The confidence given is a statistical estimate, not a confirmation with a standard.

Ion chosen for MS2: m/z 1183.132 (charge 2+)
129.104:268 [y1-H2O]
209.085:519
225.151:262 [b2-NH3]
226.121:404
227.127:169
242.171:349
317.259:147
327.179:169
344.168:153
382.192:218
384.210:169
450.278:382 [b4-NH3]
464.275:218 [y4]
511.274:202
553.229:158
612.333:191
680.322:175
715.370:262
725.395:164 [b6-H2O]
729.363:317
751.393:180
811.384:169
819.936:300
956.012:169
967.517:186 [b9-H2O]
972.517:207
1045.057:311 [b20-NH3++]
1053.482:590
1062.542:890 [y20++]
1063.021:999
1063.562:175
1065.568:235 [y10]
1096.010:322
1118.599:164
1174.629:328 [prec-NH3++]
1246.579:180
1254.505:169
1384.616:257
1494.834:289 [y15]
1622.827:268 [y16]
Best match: LKPQEFQGGTITVSNLGMFGIK
Confidence in the match: 60%
Next best: none found

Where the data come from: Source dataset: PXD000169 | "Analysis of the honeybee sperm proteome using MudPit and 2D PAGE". The biological material was derived from Apis mellifera. Sample conditions: material: sperm; time: adult male, 2-3 weeks after emergence; method: MudPIT, strong cation exchange then C18, Agilent QTOF. The proteins underwent trypsin digestion.